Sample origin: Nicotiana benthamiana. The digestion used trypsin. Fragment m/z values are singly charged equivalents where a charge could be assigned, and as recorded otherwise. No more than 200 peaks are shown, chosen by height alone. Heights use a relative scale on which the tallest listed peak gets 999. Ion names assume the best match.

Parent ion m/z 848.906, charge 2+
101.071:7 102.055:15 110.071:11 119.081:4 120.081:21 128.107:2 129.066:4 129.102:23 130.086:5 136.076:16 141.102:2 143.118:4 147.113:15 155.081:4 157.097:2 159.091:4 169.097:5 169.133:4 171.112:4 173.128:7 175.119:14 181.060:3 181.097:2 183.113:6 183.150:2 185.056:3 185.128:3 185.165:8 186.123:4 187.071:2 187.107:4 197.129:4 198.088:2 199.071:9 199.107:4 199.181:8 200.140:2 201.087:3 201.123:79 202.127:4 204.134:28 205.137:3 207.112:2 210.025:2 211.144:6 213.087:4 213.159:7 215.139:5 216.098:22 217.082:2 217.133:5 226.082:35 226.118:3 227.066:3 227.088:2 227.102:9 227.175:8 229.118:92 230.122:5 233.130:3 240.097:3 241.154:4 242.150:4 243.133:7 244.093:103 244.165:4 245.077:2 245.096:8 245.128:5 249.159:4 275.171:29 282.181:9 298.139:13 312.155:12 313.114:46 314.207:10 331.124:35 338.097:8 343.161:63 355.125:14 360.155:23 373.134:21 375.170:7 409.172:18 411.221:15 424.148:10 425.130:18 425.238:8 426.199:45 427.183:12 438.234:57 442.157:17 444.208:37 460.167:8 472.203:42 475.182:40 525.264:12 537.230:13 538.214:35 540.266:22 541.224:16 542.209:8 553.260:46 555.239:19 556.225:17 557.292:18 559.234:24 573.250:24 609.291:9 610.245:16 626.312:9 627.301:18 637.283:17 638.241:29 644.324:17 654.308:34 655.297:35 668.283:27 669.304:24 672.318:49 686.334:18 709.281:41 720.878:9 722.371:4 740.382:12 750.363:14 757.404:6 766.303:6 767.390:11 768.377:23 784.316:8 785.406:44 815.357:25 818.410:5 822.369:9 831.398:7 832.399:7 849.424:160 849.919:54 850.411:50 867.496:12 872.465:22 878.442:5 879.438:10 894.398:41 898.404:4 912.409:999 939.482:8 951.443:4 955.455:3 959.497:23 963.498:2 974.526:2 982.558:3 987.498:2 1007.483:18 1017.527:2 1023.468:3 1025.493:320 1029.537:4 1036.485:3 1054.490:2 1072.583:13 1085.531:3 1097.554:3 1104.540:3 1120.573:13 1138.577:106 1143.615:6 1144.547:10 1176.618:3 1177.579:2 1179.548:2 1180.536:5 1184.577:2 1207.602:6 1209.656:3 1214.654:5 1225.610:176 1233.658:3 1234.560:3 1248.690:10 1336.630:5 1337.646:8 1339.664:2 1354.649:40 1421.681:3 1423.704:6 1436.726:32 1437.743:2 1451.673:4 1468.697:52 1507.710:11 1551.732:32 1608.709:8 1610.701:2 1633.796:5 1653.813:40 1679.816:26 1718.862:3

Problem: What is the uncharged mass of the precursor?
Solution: Using (m/z − 1.00728) × 2, the mass is 1695.797 Da.

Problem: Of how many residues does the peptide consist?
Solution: Peptide length = 15 residues.

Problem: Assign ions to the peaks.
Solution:
147.113 → y1 +K
204.134 → y2 +G
275.171 → y3 +A
438.234 → y4 +Y
553.260 → y5 +D
668.283 → y6 +D
815.357 → y7 +F
912.409 → y8 +P
1025.493 → y9 +L
1138.577 → y10 +L
1225.610 → y11 +S
1354.649 → y12 +E
1468.697 → y13 +N
229.118 → b2 +VE
343.161 → b3 +N
472.203 → b4 +E
559.234 → b5 +S
672.318 → b6 +L
785.406 → b7 +L
1144.547 → b10 +PFD
129.102 → y1-H2O
130.086 → y1-NH3
186.123 → y2-H2O
187.107 → y2-NH3
894.398 → y8-H2O
1007.483 → y9-H2O
1120.573 → y10-H2O
1207.602 → y11-H2O
1336.630 → y12-H2O
1451.673 → y13-NH3
541.224 → b5-H2O
542.209 → b5-NH3
654.308 → b6-H2O
655.297 → b6-NH3
767.390 → b7-H2O
768.377 → b7-NH3
201.123 → a2
444.208 → a4
644.324 → a6
757.404 → a7
101.071 → AG-CO internal
129.066 → AG internal
183.150 → LP-CO internal
199.071 → ES-H2O internal
199.181 → LL-CO internal
211.144 → LP internal
216.098 → EN-CO internal
217.082 → ES internal
217.133 → PF-CO internal
226.082 → EN-H2O internal
227.175 → LL internal
244.093 → EN internal
245.128 → PF internal
313.114 → NES-H2O internal
314.207 → SLL internal
331.124 → NES internal
355.125 → ENE-H2O internal
360.155 → PFD internal
373.134 → ENE internal
460.167 → ENES internal
475.182 → PFDD internal
638.241 → PFDDY internal
709.281 → PFDDYA internal
102.055 → Imm-E
120.081 → Imm-F
136.076 → Imm-Y
202.127 → a2 M+1
205.137 → y2 M+1
227.088 → EN-H2O internal M+1
230.122 → b2 M+1
245.096 → EN internal M+1

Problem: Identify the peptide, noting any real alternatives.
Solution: VENESLLPFDDYAGK
Match probability: 99%

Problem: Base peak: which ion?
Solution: mz=912.409; ion=y8; description=the last 8 residues (PFDDYAGK), charge 1+

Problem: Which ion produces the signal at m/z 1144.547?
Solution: m/z 1144.547 corresponds to b10, i.e. the first 10 residues (VENESLLPFD), charge 1+.

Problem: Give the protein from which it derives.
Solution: Uncharacterized protein LOC104220881 (LOC104220881, A0A1U7W7B7, Nicotiana sylvestris), residues 679 to 693 (not unique: other genes encoding it, 2).